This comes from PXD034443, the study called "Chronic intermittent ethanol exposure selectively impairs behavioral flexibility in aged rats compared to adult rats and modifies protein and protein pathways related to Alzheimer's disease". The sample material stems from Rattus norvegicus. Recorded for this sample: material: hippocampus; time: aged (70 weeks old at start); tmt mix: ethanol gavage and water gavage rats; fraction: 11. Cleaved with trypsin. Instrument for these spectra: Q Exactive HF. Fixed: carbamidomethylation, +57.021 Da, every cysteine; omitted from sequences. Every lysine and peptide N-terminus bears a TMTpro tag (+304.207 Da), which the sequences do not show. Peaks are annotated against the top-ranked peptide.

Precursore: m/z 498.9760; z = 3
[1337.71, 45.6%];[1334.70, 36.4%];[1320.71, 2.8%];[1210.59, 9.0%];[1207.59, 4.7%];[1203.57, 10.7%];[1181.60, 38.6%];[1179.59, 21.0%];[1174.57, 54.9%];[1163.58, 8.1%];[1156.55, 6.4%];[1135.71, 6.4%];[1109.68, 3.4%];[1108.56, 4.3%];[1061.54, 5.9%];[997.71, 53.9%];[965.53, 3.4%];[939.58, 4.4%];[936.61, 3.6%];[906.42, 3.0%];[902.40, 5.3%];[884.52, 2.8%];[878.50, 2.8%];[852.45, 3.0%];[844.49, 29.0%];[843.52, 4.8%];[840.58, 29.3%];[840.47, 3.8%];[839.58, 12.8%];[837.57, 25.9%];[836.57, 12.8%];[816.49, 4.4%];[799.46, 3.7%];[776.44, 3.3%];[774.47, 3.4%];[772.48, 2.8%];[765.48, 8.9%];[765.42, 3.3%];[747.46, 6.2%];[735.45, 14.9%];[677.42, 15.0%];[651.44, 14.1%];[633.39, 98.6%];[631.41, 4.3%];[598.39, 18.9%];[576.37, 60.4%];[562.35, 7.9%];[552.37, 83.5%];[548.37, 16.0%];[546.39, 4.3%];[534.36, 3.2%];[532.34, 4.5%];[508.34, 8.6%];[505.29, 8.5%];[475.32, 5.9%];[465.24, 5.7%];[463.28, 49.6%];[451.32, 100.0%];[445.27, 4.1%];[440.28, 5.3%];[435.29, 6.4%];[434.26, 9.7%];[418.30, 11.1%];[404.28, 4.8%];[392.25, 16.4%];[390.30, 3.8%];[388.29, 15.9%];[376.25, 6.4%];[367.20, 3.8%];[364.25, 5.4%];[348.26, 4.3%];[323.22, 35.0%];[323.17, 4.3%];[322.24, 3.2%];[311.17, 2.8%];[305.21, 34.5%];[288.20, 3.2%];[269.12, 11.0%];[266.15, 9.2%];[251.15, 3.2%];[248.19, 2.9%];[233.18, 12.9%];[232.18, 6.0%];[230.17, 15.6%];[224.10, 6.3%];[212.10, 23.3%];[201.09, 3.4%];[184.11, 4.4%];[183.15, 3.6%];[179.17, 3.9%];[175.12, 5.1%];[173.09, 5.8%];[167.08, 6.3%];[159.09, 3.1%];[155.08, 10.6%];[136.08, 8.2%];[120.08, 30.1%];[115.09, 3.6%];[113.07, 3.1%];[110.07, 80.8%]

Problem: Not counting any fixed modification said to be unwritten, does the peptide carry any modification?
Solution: No, none.

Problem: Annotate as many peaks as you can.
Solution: 269.12 (internal GPN); 305.21 (intact tag); 311.17 (internal PNV); 364.25 (a1); 392.25 (b1); 435.29 (a2); 445.27 (b2-H2O); 451.32 (y1); 463.28 (b2); 534.36 (y2-H2O); 548.37 (a3); 552.37 (y2); 576.37 (b3); 633.39 (b4); 651.44 (y3); 765.48 (y4); 816.49 (a6); 844.49 (b6)

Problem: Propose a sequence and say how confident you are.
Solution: SALGPNVTK (0.99)

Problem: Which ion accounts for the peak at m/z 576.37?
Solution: For m/z 576.37, the assignment is b3: the first 3 residues (SAL), charge 1+.

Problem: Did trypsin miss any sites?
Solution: No, none.

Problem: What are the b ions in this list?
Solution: b1, b2, b3, b4 and b6.